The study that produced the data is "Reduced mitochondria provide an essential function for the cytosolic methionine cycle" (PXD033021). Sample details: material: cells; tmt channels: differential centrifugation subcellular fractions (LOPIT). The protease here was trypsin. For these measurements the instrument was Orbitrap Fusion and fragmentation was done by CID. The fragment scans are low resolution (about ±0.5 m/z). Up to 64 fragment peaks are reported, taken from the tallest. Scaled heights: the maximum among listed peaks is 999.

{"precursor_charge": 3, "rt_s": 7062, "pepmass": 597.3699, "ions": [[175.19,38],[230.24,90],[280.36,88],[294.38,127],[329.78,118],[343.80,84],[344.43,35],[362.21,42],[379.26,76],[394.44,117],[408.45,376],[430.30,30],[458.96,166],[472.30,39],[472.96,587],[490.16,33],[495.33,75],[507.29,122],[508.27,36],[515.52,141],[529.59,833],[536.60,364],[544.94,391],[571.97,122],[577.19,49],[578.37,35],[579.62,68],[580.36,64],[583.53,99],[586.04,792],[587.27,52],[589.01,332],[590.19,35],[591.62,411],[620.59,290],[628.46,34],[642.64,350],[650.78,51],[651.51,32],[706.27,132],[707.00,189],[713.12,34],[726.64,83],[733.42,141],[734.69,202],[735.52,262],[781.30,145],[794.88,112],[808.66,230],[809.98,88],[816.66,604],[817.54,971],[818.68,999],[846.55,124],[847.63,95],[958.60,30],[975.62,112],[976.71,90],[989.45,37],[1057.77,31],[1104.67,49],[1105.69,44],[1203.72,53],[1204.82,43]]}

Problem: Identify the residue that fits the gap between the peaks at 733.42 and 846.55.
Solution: Gap: 113.13 | Match: leucine or isoleucine (L/I) | Residue mass: 113.08

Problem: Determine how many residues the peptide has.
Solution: Residues: 11.

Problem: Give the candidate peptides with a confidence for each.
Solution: {"(tmt)-K(tmt)VEELILQGFR": "99%"}

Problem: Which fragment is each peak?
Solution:
175.19 y1
379.26 y3
507.29 y4
620.59 y5
733.42 y6
846.55 y7
975.62 y8
1104.67 y9
1203.72 y10
294.38 b1++
343.80 b2++
408.45 b3++
472.96 b4++
1057.77 b5
529.59 b5++
586.04 b6++
642.64 b7++
808.66 b10++
362.21 y3-NH3
490.16 y4-NH3
958.60 y8-NH3
591.62 prec-H2O+++
508.27 y4 isotope
1204.82 y10 isotope

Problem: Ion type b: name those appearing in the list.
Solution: b1, b2, b3, b4, b5, b6, b7 and b10.

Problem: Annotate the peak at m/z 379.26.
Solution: The peak at m/z 379.26 is the ion y3, which here means the last 3 residues (GFR), charge 1+.

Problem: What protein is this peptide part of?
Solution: Synaptobrevin YKT6 (PAPYR_2603, A0ABQ8UPQ5), residues 41 to 51.

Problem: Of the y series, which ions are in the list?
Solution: y1, y3, y4, y5, y6, y7, y8, y9 and y10.